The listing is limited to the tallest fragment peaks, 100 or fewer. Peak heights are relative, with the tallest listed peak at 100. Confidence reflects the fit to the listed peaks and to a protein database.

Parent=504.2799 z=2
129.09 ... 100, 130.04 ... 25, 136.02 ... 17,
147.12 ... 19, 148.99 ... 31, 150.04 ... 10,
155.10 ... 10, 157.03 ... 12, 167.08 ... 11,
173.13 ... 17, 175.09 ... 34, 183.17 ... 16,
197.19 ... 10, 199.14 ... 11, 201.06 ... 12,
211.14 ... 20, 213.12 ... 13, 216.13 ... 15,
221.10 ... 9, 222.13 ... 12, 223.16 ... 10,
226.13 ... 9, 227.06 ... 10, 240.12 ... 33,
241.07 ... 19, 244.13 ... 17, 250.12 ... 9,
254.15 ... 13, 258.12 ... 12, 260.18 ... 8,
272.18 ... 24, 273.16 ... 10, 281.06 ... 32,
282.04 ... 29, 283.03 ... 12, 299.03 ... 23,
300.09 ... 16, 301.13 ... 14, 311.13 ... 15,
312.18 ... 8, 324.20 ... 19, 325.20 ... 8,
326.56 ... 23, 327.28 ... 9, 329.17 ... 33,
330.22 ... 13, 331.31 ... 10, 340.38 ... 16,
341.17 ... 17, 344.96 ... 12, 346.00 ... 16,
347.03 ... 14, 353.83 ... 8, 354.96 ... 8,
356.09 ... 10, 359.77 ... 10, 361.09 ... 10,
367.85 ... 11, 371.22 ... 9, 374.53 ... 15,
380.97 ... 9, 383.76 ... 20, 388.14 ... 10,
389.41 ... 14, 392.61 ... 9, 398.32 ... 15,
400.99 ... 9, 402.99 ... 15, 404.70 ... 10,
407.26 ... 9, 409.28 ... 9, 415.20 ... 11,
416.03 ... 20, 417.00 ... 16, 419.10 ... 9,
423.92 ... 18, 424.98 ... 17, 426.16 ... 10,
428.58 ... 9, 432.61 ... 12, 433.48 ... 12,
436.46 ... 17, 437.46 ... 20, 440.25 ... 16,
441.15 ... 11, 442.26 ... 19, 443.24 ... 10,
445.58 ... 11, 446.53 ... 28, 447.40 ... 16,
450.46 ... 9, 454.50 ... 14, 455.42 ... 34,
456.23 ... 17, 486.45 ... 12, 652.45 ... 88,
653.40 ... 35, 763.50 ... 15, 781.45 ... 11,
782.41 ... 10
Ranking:
* KEPLILS[+79.9663]K	more likely than not
* KEPLIIS[+79.9663]K	less likely
These differ only by I and L, which have the same mass.
Measured neutral mass: 1006.545 Da
Fragment ions, taking the likeliest candidate:
ion	m/z
y1	147.12
y5	653.40
b2	258.12
y1-H2O	129.09
y2-H3PO4	216.13
y3-H3PO4	329.17
y4-H3PO4	442.26
y6-H3PO4	652.45
y7-H3PO4	781.45
b2-H2O	240.12
b7-H3PO4	763.50
a3 or y5(2+)	327.28
parent-H3PO4(2+)	455.42

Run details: Taxon: Mus musculus. Tandem mass spectra were obtained on Orbitrap Fusion Lumos. MS2 resolution: low (0.5 m/z tolerance).